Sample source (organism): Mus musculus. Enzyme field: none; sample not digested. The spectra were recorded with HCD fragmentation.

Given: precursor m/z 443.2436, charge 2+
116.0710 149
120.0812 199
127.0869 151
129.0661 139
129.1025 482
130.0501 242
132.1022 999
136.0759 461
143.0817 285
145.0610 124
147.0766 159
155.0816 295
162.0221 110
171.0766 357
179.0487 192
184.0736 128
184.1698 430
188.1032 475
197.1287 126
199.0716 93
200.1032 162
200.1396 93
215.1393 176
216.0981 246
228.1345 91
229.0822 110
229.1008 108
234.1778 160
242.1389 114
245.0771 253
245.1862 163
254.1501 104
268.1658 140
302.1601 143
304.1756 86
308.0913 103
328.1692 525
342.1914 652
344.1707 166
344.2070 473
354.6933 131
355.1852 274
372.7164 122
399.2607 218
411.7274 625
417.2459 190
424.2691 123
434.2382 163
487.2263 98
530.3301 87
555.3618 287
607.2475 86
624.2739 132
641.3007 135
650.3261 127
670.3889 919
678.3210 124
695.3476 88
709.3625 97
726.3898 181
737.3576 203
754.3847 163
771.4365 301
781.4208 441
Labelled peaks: 132.1022: y1 | 245.1862: y2 | 399.2607: y4 | 555.3618: y5 | 670.3889: y6 | 771.4365: y7 | 216.0981: b2 | 487.2263: b4 | 641.3007: b6 | 754.3847: b7 | 199.0716: b2-NH3 | 624.2739: b6-NH3 | 737.3576: b7-NH3 | 188.1032: a2 | 726.3898: a7 | 434.2382: precursor-H2O²⁺ | 268.1658: internal PGL | 424.2691: internal RPGL
Sequence: NTDRPGLL (0.99)
Bond coverage: 6 of 7 | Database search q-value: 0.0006